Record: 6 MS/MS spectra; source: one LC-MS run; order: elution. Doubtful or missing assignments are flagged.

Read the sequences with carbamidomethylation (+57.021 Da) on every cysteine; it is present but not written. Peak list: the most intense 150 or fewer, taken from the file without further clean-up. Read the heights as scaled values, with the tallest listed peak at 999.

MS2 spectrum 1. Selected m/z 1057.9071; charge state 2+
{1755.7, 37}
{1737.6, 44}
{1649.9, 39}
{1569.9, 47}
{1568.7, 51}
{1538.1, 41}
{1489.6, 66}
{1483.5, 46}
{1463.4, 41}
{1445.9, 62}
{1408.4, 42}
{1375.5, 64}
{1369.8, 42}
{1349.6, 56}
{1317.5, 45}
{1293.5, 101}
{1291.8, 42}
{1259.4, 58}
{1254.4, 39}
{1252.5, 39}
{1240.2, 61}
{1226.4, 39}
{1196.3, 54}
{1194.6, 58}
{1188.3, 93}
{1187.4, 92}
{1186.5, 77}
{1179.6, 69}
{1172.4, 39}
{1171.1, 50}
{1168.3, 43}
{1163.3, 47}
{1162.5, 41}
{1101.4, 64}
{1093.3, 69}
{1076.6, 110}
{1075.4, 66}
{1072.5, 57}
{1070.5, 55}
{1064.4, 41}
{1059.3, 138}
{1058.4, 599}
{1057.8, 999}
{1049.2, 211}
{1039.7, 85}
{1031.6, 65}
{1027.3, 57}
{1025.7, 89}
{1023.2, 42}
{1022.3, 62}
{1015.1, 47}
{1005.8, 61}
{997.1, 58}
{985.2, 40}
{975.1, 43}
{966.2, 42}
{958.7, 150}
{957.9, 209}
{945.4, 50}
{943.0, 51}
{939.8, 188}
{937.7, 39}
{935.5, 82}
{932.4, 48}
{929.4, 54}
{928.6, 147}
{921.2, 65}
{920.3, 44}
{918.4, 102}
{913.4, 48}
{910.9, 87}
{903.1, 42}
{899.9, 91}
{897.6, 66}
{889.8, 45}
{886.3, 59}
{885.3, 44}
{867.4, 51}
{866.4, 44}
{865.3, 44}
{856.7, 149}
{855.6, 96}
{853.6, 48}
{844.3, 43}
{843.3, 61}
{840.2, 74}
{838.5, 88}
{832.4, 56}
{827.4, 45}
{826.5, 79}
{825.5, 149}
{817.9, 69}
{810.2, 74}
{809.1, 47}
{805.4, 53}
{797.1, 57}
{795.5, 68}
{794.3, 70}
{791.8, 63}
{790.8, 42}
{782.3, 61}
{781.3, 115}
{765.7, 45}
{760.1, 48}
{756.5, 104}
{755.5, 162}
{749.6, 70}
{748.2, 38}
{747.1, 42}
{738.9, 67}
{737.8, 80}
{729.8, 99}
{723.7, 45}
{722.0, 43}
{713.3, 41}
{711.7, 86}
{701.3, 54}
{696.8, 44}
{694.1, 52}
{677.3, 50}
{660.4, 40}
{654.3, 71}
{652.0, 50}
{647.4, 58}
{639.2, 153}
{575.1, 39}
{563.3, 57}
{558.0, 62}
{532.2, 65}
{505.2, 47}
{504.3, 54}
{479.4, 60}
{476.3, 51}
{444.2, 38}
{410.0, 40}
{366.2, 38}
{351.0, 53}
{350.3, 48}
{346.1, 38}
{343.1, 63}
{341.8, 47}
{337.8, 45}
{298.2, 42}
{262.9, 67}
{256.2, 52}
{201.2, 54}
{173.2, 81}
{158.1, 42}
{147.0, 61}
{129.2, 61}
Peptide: SLGECCDVEDSTTCFNAK with a sodium ion in place of a proton (+21.982 Da); the site is not settled
Probability: 0.90
Explained peaks: 1049.2: parent-H2O++ | 957.9: y16++ | 639.2: y5 | 928.6: y8 | 1293.5: y11 | 1187.4: b10 | 173.2: a2 | 921.2: b8 | 1375.5: b12 | 129.2: y1-H2O | 147.0: y1 | 479.4: y4 | 647.4: y11++ | 1194.6: y10 | 1072.5: b9 | 201.2: b2 | 929.4: y15++ | 1568.7: y13 | 1569.9: y13 isotope | 1408.4: y12

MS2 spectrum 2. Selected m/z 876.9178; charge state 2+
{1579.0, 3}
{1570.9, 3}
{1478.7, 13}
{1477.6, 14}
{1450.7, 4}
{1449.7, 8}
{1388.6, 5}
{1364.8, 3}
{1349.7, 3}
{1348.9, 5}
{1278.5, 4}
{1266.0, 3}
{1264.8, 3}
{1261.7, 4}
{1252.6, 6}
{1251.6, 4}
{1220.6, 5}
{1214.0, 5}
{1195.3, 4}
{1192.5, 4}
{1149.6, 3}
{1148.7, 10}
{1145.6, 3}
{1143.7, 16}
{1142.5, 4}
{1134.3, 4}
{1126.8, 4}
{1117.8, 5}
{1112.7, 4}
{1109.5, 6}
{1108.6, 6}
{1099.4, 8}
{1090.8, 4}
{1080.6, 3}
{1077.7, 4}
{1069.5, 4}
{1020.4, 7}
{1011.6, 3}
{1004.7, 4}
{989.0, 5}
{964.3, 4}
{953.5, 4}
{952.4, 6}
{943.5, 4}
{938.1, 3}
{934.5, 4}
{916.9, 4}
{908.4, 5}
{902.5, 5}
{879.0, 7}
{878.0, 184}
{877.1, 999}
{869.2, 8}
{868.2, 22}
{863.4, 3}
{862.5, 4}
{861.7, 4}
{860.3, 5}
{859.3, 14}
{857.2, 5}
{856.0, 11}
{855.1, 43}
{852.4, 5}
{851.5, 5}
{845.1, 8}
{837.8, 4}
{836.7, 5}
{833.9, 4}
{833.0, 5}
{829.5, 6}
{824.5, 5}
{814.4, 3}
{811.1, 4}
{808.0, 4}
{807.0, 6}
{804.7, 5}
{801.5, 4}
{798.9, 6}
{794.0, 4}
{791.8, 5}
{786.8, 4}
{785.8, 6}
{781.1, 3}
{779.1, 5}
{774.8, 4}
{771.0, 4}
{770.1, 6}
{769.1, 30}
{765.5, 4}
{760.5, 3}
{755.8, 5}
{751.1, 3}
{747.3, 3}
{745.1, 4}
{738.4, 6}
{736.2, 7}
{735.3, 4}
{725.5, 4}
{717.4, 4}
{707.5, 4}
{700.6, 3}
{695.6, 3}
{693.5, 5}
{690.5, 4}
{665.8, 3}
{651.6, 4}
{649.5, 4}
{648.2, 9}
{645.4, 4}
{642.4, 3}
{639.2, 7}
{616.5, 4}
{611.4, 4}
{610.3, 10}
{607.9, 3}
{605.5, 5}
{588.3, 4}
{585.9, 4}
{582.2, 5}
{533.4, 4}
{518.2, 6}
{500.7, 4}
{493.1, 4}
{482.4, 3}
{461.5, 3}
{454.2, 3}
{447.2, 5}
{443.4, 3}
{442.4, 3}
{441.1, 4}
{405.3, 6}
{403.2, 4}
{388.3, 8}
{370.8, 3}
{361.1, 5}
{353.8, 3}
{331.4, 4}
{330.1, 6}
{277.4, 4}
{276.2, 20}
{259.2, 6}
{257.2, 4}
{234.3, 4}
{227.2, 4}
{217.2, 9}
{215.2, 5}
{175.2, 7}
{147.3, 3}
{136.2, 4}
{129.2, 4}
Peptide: SELEEQLTPVAEETR with a sodium ion in place of a proton (+21.982 Da); the site is not settled
Probability: 0.90
Explained peaks: 769.1: y13++ | 868.2: parent-H2O++ | 276.2: y2 | 1143.7: y10 | 1477.6: b13 | 1478.7: b13 isotope | 610.3: b5 | 1148.7: b10 | 217.2: b2 | 388.3: y3-NH3 | 175.2: y1 | 738.4: b6 | 405.3: y3 | 330.1: b3 | 952.4: b8 | 259.2: y2-NH3 | 605.5: y5 | 902.5: y8 | 851.5: b7 | 611.4: b5 isotope | 588.3: y5-NH3 | 953.5: b8 isotope | 934.5: b8-H2O | 801.5: y7 | 1149.6: b10 isotope | 1579.0: b14

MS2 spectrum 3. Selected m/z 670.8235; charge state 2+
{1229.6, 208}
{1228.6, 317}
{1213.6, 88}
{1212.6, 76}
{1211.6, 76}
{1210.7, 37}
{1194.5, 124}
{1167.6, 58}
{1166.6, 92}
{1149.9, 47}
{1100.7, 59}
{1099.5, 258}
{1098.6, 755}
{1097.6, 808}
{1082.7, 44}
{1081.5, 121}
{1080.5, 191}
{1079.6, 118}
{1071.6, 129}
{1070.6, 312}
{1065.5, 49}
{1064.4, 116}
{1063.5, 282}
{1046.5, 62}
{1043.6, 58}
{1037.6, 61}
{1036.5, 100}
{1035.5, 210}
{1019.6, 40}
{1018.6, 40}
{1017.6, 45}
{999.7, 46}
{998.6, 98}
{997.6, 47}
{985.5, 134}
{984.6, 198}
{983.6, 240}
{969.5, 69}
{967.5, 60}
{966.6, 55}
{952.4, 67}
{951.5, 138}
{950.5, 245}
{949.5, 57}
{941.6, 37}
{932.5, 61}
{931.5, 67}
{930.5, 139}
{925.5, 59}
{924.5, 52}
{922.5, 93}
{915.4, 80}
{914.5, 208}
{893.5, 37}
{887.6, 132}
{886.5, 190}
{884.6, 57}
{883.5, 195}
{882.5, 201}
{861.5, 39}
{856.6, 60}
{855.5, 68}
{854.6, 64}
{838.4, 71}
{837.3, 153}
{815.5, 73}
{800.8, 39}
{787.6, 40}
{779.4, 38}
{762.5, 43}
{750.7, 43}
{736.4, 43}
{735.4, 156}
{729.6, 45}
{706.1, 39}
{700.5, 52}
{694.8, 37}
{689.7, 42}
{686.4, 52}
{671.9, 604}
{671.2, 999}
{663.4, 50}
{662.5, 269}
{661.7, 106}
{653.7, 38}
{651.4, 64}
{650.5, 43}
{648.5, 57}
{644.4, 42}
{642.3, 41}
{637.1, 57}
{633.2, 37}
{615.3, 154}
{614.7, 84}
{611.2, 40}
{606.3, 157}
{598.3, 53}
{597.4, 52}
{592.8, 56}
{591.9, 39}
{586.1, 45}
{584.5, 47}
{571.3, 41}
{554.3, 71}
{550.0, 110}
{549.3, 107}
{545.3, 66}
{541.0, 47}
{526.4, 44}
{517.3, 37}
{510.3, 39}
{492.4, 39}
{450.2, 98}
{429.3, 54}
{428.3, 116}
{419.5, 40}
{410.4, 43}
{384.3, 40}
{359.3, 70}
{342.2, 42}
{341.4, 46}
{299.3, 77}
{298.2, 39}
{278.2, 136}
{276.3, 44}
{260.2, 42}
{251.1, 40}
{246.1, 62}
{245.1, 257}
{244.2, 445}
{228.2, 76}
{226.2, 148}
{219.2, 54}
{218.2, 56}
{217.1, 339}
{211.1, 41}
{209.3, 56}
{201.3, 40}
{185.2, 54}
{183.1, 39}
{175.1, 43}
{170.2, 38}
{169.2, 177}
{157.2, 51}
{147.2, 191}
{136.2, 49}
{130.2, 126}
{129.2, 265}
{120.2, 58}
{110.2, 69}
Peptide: not identified

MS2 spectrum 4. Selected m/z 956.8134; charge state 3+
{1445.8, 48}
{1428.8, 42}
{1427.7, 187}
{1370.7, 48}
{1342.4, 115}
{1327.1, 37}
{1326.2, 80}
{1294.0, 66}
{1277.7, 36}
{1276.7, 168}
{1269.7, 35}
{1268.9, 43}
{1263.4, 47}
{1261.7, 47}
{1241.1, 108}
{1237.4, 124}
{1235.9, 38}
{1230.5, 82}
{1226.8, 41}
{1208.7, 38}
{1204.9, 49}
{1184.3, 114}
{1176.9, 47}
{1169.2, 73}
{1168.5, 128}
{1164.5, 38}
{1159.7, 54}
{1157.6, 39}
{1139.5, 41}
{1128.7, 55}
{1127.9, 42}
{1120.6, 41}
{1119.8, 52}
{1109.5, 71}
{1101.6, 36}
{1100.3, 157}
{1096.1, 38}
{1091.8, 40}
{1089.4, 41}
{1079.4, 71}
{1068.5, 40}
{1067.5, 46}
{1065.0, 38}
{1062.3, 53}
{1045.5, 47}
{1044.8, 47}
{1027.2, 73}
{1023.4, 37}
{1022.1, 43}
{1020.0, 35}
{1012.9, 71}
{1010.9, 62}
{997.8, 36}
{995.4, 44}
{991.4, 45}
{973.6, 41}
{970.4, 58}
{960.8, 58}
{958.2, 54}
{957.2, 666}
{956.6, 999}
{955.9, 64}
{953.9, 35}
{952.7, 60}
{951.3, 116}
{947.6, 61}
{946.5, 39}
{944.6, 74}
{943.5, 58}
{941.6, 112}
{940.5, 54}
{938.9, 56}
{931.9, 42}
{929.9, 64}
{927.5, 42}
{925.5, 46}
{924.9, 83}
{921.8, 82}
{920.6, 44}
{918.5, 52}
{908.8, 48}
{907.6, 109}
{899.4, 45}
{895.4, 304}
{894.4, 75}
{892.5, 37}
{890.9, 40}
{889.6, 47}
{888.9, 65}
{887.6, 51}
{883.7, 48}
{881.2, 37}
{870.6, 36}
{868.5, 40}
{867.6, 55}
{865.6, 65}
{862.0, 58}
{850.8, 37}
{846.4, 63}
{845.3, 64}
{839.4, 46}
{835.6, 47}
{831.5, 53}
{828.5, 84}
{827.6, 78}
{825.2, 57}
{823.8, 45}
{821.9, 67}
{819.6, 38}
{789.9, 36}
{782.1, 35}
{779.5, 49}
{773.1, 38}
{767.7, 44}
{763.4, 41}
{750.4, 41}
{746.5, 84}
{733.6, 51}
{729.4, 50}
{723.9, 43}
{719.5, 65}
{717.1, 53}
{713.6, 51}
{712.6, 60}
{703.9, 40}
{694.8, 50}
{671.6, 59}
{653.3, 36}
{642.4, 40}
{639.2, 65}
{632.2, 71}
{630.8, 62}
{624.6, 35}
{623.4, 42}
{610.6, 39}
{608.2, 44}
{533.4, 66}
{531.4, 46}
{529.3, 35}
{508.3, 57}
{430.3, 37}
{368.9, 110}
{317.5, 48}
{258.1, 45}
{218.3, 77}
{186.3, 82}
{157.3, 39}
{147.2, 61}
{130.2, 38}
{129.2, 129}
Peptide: not identified

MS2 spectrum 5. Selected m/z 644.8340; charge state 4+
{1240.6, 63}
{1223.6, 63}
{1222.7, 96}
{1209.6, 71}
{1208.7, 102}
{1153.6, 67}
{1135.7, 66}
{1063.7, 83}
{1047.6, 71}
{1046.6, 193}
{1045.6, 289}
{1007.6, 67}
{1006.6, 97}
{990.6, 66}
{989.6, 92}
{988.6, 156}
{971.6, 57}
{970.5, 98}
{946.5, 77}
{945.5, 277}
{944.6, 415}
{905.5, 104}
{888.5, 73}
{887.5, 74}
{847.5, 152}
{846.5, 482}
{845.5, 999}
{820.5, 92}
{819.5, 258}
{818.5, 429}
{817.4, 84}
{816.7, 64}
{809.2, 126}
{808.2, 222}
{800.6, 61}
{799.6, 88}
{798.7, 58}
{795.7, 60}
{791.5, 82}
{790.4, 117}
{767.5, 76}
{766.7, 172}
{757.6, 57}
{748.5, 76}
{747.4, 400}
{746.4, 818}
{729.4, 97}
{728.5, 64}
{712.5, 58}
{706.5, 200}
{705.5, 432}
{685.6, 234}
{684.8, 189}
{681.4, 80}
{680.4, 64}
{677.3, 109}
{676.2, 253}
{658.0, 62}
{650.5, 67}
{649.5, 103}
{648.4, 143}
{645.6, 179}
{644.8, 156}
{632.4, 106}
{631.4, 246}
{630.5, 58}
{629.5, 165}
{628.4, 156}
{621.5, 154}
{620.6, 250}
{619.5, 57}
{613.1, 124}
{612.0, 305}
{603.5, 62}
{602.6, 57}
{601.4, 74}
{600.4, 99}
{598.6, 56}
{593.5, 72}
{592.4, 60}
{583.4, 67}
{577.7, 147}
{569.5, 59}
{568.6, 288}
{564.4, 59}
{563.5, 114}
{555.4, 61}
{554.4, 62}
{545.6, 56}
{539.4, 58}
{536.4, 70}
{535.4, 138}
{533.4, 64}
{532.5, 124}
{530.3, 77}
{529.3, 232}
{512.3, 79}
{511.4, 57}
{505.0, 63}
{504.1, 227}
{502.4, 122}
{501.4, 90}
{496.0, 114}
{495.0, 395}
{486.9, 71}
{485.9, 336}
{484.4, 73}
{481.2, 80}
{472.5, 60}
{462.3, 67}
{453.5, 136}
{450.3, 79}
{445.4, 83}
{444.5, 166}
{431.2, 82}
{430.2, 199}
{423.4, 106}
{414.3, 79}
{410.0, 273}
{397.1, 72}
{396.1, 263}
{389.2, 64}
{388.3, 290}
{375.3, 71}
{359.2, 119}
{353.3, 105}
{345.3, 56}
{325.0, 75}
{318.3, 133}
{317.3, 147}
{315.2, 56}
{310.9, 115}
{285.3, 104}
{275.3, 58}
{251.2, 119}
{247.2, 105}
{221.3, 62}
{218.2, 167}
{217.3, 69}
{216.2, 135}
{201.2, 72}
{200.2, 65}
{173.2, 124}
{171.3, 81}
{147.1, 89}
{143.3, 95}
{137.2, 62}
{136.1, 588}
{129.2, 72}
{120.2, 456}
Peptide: IHHFLGISTFSQYTVVDENAVAK
Probability: 0.99
Share of listed intensity explained: 49%
Residues the ladder does not order: I1-H2, H3-F4, N19-A20
Explained peaks: 845.5: y8 | 746.4: y7 | 136.1: immonium Y | 846.5: y8 isotope | 120.2: immonium F | 705.5: b6 | 818.5: b7 | 944.6: y9 | 747.4: y7 isotope | 612.0: b11-H2O++ | 388.3: y4 or b3 | 1045.6: y10 | 945.5: y9 isotope | 410.0: b7++ | 819.5: b7 isotope | 631.4: y6 | 706.5: b6 isotope | 1046.6: y10 isotope | 684.8: b12++ | 766.7: b13++ | 218.2: y2 | 988.6: b9-H2O | 317.3: y3 | 648.4: b5 | 535.4: b4 | 453.5: b8++ | 502.4: y5 | 251.2: b2 | 423.4: y8++ | 632.4: y6 isotope | 353.3: b6++ | 905.5: b8 | 1208.7: y11 | 729.4: y7-NH3 | 1006.6: b9 | 989.6: b9-H2O isotope | 147.1: y1 | 887.5: b8-H2O | 484.4: y5-H2O | 1209.6: y11 isotope | 1153.6: b10 | 1007.6: b9 isotope | 1135.7: b10-H2O | 200.2: y2-H2O | 1240.6: b11 | 712.5: y13++

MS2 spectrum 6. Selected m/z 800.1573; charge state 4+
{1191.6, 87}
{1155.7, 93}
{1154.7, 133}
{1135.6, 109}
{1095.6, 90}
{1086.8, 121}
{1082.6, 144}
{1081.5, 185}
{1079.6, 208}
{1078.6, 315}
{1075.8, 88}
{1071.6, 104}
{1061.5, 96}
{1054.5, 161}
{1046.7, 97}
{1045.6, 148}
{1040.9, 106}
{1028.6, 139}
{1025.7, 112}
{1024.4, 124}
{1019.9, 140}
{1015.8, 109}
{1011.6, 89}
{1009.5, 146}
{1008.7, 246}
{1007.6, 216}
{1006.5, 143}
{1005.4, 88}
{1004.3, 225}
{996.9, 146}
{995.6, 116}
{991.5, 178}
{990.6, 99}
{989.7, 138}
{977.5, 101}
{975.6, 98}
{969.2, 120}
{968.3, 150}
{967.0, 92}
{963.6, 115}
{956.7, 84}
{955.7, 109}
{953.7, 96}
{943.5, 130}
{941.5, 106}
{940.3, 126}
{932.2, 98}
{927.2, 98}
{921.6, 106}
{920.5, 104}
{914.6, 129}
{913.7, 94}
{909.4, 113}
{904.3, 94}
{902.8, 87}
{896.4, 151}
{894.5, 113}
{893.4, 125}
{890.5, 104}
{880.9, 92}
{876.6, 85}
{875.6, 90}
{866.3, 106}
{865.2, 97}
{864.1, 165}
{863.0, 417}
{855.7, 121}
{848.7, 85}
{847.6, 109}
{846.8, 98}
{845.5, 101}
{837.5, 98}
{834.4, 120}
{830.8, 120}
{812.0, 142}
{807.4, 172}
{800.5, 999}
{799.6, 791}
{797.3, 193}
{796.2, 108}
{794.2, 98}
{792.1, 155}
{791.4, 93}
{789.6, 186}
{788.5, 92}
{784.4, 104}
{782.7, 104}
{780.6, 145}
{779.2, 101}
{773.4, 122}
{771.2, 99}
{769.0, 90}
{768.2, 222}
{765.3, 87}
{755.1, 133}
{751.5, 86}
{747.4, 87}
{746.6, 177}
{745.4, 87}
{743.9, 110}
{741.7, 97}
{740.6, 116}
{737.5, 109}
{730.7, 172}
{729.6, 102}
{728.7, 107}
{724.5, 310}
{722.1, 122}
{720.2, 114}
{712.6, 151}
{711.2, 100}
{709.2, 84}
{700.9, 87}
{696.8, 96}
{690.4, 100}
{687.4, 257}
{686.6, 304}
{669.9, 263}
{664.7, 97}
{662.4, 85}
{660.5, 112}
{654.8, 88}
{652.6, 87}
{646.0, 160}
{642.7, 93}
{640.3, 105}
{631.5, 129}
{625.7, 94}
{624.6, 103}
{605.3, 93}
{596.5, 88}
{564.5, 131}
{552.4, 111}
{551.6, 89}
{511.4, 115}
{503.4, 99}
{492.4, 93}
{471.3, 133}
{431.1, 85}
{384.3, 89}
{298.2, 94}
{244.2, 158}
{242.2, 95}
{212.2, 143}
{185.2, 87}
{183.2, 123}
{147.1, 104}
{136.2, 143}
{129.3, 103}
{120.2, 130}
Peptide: unidentified

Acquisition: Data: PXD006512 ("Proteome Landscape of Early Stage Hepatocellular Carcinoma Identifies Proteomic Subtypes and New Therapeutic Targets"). The sample analysed here came from Homo sapiens. The proteins were cleaved with trypsin. The instrument was Orbitrap Fusion, and the fragmentation method was HCD. Fragments were measured at unit resolution, so match them within 0.5 m/z.